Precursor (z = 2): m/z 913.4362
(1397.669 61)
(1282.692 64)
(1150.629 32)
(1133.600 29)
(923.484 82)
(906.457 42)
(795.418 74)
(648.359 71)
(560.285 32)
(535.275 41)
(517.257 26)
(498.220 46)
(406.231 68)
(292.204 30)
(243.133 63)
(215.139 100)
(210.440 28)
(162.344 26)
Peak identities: 406.231: y4 | 535.275: y5 | 648.359: y6 | 795.418: y7 | 923.484: y8 | 1150.629: y10 | 1397.669: y12 | 243.133: b2 | 517.257: y5-H2O | 906.457: y8-NH3 | 1133.600: y10-NH3 | 498.220: b5-H2O | 215.139: a2
Putative peptide: ELADSC[+57.0215]NIQFLETSAK
ID confidence: very strong, 99%
Chemical formula: C77H124N20O29S; Monoisotopic mass: 1824.8564 Da; Bond coverage: 8 of 15; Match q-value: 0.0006; Measured neutral mass: 1824.858 Da; Order not fixed by the main ion series: E1-L2, A3-D4, S5-C6, N7-I8, T13-K16

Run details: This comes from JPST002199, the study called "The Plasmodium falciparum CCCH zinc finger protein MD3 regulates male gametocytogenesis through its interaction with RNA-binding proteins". For digestion, trypsin was used. Fragmented using HCD.